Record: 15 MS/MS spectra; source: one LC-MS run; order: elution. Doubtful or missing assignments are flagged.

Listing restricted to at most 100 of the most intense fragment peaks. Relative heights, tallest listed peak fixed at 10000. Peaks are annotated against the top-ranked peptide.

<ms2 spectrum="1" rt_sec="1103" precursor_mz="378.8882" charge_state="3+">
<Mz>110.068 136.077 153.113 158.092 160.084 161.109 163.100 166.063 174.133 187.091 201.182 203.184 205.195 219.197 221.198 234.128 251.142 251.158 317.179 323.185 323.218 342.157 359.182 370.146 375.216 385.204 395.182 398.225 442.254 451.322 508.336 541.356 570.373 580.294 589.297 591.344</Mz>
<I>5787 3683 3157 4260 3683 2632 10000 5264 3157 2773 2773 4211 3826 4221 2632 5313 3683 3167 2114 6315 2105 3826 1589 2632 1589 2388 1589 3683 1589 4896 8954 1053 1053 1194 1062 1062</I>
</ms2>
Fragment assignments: none
Match: no peptide assigned

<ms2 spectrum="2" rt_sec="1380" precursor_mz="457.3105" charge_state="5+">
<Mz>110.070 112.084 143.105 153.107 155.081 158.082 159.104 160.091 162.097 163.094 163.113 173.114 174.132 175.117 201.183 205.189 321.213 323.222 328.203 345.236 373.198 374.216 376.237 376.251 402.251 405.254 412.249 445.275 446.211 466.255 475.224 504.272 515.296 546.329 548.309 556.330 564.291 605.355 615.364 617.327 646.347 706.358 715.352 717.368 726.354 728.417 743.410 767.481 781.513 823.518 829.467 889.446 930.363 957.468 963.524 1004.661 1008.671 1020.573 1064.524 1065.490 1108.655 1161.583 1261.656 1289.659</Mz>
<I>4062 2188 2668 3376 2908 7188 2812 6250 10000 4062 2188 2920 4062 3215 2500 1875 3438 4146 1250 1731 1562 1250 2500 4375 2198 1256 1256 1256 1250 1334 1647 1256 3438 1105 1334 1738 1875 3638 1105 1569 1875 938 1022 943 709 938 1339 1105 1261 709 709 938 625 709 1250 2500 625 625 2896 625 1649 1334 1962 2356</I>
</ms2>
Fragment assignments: none
Match: unknown

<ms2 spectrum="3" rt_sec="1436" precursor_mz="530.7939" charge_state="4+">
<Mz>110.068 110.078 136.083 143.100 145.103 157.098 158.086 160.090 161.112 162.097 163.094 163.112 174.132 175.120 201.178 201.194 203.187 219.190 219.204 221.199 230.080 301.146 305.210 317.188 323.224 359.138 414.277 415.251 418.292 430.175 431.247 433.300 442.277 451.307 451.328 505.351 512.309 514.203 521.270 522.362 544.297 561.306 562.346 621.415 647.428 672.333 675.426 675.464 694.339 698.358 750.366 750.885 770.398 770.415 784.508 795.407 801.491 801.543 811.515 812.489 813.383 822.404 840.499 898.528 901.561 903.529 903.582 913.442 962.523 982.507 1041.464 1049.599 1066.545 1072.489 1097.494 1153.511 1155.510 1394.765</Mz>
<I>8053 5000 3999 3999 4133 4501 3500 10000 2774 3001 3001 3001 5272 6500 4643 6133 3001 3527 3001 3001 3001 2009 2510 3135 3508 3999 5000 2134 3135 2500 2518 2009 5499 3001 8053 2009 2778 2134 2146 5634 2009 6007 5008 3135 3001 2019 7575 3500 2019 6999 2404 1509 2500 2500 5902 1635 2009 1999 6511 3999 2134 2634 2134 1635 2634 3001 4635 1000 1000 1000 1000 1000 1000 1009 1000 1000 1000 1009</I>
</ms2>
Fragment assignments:
m/z 451.307: y1
m/z 522.362: y2
m/z 621.415: y3
m/z 562.346: b3
m/z 675.426: b4
m/z 812.489: b5
m/z 750.366: b11++
m/z 433.300: y1-H2O
m/z 431.247: y5-H2O++
m/z 647.428: a4
m/z 110.068: imm H
m/z 305.210: tag ion
Match: (+304.21)-TVGIHPTC(+57.02)AEEVAK(+304.21), about even, 55%

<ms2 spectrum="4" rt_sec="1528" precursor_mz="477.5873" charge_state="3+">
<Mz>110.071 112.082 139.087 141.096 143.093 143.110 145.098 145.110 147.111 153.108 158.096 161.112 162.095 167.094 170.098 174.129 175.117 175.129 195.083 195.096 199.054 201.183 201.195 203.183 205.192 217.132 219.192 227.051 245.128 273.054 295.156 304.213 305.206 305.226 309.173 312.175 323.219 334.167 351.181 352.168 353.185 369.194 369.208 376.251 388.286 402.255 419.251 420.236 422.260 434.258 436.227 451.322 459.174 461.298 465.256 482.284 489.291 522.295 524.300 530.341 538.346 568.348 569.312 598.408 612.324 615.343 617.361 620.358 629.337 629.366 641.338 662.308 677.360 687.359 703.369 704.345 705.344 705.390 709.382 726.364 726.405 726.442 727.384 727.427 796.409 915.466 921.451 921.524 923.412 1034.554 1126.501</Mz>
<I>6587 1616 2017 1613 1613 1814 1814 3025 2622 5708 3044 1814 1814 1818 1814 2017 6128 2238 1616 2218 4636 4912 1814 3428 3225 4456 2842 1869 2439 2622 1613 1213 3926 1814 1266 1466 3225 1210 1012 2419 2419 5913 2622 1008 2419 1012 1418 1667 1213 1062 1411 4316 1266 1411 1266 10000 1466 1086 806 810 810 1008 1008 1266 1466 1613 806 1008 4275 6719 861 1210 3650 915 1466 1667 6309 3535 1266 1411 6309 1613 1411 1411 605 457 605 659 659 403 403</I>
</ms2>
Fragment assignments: none
Match: no confident match

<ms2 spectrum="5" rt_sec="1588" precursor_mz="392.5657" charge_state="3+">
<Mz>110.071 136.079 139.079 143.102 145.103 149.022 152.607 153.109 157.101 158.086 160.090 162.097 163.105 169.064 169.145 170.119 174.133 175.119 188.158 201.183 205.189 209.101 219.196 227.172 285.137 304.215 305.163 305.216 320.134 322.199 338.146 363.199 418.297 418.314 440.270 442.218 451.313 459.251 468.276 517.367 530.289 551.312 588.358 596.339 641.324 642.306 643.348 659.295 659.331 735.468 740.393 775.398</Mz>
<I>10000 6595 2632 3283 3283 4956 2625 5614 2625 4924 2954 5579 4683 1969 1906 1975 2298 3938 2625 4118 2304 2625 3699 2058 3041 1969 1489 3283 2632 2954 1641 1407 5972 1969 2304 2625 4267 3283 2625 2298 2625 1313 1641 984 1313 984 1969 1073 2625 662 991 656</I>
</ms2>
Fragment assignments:
m/z 175.119: y1
m/z 459.251: y3
m/z 530.289: y4
m/z 659.331: y5
m/z 418.297: b1
m/z 517.367: b2
m/z 305.163: y2-NH3
m/z 442.218: y3-NH3
m/z 641.324: y5-H2O
m/z 642.306: y5-NH3
m/z 740.393: y6-H2O
m/z 320.134: int(EAH-H2O)
m/z 338.146: int(EAH)
m/z 110.071: imm H
m/z 305.216: tag ion
Match: (+304.21)-LVEAHFR, more likely than not, 80%

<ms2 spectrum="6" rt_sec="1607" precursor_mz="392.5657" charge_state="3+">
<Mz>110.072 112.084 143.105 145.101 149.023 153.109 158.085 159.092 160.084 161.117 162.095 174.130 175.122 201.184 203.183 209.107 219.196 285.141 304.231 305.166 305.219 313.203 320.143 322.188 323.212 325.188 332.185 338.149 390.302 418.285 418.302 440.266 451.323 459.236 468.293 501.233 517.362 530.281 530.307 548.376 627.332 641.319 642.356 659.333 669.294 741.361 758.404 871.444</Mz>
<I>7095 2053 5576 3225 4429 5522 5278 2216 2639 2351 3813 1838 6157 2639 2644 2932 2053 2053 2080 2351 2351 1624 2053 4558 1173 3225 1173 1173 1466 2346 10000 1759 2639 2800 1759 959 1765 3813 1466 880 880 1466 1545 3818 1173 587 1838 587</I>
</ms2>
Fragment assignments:
m/z 175.122: y1
m/z 322.188: y2
m/z 530.281: y4
m/z 659.333: y5
m/z 758.404: y6
m/z 418.302: b1
m/z 517.362: b2
m/z 305.166: y2-NH3
m/z 641.319: y5-H2O
m/z 741.361: y6-NH3
m/z 390.302: a1
m/z 338.149: int(EAH)
m/z 110.072: imm H
Match: (+304.21)-LVEAHFR, more likely than not, 75%

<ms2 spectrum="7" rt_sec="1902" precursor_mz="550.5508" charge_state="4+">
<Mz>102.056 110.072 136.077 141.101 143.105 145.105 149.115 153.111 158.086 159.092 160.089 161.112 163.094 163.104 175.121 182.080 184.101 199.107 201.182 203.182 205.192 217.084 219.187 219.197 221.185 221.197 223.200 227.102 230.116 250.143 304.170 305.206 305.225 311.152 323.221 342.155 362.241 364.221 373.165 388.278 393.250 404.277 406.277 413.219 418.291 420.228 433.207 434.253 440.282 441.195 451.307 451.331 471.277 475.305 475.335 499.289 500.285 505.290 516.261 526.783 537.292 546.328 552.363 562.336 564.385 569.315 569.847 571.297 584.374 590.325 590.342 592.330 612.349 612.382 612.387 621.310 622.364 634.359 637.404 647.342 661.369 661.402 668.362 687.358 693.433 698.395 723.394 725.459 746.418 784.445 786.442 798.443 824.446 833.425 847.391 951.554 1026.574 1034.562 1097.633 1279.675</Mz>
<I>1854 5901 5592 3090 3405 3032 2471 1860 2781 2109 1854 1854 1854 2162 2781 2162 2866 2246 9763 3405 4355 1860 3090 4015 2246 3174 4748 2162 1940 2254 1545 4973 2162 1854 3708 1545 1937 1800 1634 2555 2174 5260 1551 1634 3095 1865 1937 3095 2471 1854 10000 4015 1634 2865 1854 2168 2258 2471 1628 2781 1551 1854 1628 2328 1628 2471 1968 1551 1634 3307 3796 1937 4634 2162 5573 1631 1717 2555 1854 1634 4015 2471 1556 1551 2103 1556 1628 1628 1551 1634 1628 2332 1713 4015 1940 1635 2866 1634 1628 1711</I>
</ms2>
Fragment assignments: none
Match: unknown

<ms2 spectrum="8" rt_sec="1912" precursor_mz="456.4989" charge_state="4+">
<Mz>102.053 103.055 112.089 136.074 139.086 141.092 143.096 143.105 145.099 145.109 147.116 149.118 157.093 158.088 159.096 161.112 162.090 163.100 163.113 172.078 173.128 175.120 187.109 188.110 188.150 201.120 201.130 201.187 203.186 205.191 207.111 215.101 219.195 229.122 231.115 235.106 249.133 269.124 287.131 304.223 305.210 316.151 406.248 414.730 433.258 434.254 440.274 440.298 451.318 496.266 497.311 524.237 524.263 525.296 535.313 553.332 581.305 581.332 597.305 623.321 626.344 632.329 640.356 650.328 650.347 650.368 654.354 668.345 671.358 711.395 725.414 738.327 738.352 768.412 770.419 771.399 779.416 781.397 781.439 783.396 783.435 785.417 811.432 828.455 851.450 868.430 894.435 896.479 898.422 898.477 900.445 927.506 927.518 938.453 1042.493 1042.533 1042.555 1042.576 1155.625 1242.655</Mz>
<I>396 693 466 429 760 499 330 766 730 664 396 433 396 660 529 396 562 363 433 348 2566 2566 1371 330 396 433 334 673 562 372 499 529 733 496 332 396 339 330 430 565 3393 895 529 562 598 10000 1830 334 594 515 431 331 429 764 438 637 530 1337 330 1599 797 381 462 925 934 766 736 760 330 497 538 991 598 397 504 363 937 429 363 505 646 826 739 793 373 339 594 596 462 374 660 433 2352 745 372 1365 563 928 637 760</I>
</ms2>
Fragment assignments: none
Match: unknown

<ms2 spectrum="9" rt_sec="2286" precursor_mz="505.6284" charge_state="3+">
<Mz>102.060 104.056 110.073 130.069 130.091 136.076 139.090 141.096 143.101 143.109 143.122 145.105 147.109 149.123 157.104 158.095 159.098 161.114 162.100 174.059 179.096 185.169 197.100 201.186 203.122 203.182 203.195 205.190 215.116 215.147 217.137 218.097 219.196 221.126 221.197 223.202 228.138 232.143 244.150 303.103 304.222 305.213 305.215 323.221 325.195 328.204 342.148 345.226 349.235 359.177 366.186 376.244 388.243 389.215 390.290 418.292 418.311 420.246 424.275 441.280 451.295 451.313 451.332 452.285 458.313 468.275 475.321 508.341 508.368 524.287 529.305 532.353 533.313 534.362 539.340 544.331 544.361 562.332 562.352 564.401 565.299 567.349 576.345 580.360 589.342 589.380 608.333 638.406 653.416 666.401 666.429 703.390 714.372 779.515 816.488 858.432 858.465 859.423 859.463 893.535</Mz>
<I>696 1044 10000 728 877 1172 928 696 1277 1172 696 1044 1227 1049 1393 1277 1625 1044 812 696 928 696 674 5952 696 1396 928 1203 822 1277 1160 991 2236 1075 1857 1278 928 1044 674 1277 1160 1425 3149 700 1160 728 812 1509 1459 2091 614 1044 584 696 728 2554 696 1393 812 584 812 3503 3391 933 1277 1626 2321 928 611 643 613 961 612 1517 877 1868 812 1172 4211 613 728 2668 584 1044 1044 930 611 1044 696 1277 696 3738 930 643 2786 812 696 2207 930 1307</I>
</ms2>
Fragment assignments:
m/z 232.143: y2
m/z 345.226: y3
m/z 458.313: y4
m/z 589.342: y5
m/z 703.390: y6
m/z 816.488: y7
m/z 418.292: b1
m/z 475.321: b2
m/z 562.352: b3
m/z 158.095: y1-NH3
m/z 215.116: y2-NH3
m/z 328.204: y3-NH3
m/z 441.280: y4-NH3
m/z 544.331: b3-H2O
m/z 534.362: a3
m/z 359.177: int(LNM)
m/z 110.073: imm H
m/z 305.213: tag ion
Match: (+304.21)-LGSHLNMLLGR, almost certain, 98%
Modified residues: an iTRAQ 8-plex tag on the N-terminus | Bond coverage: 9 of 10 | From protein: Microtubule actin crosslinking factor 1 (MACF1, A0ABI8AGN4) | Location: 4014-4024 | Species: Felis catus

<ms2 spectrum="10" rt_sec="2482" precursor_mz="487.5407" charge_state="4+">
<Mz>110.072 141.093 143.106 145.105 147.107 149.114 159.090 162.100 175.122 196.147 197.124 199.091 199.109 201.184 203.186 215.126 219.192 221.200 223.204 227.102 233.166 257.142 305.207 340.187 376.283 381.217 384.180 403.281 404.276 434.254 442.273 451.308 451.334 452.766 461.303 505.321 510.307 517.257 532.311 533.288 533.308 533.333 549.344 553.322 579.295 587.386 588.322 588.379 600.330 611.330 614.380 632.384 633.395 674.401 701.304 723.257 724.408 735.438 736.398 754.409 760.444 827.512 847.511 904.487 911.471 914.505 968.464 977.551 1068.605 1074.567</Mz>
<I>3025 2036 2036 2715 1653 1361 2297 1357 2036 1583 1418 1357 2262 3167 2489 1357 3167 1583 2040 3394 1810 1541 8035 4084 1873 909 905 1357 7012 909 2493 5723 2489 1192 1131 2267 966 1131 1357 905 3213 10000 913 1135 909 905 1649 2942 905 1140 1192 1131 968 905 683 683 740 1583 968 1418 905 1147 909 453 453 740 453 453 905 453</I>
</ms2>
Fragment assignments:
m/z 451.308: y1
m/z 588.379: y2
m/z 735.438: y3
m/z 977.551: y5
m/z 404.276: b1
m/z 632.384: b3
m/z 760.444: b4
m/z 614.380: b3-H2O
m/z 376.283: a1
m/z 505.321: a2
m/z 110.072: imm H
m/z 305.207: tag ion
Match: (+304.21)-VEVQLPELFHK(+304.21), highly likely, 85%
Modified residues: an iTRAQ 8-plex tag on the N-terminus and an iTRAQ 8-plex tag on K11 | Bond coverage: 7 of 10 | From protein: Voltage-gated potassium channel subunit beta-2 (KCNAB2, A0ABI8ABZ9) | Location: 240-250 | Species: Felis catus

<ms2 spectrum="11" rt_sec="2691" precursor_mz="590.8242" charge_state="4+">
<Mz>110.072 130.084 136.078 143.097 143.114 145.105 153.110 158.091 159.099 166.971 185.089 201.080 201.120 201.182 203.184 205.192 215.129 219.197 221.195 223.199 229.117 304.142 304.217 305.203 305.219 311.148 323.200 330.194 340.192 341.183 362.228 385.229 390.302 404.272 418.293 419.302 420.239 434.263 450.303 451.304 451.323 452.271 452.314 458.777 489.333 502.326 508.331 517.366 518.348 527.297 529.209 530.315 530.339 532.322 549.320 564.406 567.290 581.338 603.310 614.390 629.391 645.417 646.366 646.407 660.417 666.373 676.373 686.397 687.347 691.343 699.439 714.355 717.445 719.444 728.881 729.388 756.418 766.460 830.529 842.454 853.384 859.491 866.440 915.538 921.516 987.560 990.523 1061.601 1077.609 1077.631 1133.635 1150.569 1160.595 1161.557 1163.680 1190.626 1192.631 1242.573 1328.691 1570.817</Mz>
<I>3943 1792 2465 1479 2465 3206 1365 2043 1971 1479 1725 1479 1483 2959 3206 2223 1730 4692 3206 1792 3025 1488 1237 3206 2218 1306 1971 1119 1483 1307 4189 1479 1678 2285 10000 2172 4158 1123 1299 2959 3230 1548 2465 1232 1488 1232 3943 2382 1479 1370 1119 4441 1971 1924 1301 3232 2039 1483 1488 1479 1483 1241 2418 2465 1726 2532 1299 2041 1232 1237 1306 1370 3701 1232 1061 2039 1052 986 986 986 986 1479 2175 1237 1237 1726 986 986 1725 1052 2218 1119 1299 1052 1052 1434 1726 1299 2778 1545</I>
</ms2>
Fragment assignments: none
Match: unassigned

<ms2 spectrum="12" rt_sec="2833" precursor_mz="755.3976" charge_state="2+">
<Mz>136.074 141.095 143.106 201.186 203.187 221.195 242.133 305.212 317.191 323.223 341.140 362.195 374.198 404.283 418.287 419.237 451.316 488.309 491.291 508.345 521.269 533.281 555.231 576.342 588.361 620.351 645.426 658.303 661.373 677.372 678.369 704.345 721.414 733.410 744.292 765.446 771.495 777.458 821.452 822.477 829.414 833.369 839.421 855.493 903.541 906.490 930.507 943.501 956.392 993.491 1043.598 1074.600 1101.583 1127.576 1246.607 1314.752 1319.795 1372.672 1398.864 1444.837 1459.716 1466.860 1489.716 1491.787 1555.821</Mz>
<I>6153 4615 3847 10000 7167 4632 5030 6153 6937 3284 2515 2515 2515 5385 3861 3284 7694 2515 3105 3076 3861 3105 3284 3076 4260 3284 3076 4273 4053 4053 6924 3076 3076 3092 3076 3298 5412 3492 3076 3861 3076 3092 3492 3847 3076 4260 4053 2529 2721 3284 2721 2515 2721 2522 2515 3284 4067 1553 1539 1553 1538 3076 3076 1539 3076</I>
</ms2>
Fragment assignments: none
Match: unidentified

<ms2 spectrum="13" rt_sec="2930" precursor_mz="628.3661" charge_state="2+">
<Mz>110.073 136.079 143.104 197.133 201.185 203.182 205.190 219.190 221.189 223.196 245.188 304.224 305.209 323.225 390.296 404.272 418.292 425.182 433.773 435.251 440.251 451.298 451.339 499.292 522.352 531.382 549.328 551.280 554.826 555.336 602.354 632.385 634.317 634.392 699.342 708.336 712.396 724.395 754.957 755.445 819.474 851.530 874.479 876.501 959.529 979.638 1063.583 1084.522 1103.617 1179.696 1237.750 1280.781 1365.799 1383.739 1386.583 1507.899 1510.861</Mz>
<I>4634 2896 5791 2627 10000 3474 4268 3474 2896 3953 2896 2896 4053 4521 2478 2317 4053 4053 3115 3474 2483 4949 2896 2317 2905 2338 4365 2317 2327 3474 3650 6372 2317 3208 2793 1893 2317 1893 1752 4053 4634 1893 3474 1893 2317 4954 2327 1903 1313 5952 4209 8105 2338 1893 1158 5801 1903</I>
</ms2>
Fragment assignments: none
Match: none found

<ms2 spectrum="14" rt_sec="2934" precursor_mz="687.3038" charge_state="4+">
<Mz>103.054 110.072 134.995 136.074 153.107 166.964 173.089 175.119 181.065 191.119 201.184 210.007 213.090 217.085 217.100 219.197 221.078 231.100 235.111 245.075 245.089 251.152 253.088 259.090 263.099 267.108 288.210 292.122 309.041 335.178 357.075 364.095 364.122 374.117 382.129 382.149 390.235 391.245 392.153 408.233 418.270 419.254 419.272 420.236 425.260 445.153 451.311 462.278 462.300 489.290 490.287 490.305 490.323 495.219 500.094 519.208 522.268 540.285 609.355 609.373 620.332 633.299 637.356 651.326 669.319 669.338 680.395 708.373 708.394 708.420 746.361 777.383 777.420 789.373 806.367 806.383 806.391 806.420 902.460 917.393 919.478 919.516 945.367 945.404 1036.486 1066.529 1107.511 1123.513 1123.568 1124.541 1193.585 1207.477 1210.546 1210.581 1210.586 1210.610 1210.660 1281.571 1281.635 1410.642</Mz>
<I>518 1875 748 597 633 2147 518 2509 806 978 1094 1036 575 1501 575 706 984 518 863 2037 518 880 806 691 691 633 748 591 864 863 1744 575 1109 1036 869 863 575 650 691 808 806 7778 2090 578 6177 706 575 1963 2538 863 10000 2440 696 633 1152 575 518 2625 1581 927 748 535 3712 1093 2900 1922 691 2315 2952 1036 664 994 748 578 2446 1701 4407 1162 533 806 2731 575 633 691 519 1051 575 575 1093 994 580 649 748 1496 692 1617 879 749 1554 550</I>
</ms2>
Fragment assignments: none
Match: no confident match

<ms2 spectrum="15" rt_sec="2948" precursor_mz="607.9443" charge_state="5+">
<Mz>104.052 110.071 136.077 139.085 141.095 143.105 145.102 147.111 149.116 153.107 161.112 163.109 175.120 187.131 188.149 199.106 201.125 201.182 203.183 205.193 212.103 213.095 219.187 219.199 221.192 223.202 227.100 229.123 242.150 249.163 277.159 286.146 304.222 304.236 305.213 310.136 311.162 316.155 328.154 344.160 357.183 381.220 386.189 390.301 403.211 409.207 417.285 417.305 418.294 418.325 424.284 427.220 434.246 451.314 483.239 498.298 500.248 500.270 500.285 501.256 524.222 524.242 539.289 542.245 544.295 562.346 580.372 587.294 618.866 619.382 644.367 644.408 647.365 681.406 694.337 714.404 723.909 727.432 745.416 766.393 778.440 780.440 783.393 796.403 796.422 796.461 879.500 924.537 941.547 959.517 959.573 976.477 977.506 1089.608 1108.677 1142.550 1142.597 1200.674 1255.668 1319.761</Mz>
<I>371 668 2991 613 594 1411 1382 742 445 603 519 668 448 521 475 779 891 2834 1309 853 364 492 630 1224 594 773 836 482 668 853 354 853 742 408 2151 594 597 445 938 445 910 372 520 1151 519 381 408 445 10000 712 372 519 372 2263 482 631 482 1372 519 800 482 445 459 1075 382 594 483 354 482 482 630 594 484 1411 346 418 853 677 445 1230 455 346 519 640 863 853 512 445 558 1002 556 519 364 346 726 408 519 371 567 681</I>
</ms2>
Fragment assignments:
m/z 451.314: y1
m/z 580.372: y2
m/z 681.406: y3
m/z 796.422: y4
m/z 723.909: y7++
m/z 780.440: y8++
m/z 418.294: b1
m/z 959.517: b6
m/z 1200.674: b9
m/z 562.346: y2-H2O
m/z 778.440: y4-H2O
m/z 727.432: b4-H2O
m/z 390.301: a1
m/z 242.150: int(LGA)
m/z 542.245: int(PETVD)
m/z 104.052: imm M
m/z 136.077: imm Y
m/z 305.213: tag ion
Match: (+304.21)-LPETVDLGALYLSMK(+304.21)DTEK(+304.21), highly likely, 95%
Modified residues: an iTRAQ 8-plex tag on the N-terminus, an iTRAQ 8-plex tag on K15 and an iTRAQ 8-plex tag on K19 | Bond coverage: 9 of 18 | From protein: Pleckstrin (PLEK, A0ABI7Z0C4) | Location: 135-153 | Species: Felis catus

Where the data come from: Sample organism: Felis catus. Conditions of this sample: time: 7 days post-infection. The proteins were cleaved with trypsin. Data acquired on TripleTOF 5600.